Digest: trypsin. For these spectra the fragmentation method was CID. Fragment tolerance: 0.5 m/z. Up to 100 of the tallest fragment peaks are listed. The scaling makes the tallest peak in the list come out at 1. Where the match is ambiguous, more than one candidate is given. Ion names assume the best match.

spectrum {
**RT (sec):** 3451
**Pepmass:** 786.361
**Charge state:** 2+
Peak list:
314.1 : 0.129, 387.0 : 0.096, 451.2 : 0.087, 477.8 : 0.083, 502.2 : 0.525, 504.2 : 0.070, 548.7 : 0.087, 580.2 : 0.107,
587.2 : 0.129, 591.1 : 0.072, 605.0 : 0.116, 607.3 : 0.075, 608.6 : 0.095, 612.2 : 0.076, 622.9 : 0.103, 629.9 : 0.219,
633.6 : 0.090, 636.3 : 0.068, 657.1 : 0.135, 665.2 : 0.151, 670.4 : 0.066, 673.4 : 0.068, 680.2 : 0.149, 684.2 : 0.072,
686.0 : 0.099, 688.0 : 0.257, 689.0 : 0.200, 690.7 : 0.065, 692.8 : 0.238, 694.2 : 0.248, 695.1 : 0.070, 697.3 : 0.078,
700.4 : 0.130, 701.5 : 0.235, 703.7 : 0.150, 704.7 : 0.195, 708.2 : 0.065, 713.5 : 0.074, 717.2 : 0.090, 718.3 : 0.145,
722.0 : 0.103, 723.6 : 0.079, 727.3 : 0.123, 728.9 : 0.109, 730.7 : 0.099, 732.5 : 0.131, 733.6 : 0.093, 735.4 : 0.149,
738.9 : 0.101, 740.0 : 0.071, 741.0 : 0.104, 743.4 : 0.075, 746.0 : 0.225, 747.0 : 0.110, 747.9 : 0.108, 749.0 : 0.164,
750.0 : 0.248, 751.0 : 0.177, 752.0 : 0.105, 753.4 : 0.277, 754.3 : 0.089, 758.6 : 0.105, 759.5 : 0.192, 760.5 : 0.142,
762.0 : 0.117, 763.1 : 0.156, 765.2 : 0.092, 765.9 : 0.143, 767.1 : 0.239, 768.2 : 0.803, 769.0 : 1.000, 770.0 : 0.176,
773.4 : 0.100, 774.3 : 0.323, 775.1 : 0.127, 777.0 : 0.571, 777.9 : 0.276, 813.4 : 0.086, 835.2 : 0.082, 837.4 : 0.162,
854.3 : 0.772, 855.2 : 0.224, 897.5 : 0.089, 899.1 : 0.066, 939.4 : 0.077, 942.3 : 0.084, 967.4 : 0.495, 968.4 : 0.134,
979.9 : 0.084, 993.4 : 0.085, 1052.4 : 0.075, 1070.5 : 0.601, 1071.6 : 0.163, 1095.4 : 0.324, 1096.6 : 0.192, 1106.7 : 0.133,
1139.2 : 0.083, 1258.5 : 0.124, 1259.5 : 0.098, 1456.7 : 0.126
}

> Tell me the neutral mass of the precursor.
1570.707 Da, the result of (m/z minus 1.00728) times 2.

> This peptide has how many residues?
Peptide length = 12 residues.

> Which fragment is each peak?
451.2 -> y3 +FER, 580.2 -> y4 +E, 694.2 -> y5 +N, 854.3 -> y6 +C[Carbamidomethyl], 967.4 -> y7 +I, 1095.4 -> y8 +Q, 1258.5 -> y9 +Y, 629.9 -> y9(2+), 722.0 -> y11(2+) +LA, 314.1 -> b3 +ELA, 718.3 -> b6 +YQI, 587.2 -> b5-H2O, 700.4 -> b6-H2O, 777.0 -> parent-H2O(2+), 695.1 -> y5 isotope, 855.2 -> y6 isotope, 968.4 -> y7 isotope, 1096.6 -> y8 isotope, 1259.5 -> y9 isotope

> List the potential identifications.
ELAYQIC[Carbamidomethyl]NEFER
Reliability: very strong

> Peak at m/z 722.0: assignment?
m/z 722.0 corresponds to y11(2+), i.e. the last 11 residues (LAYQICNEFER), charge 2+.

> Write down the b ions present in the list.
b3 and b6.

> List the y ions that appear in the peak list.
y3, y4, y5, y6, y7, y8, y9 and y11.

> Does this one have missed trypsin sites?
Zero.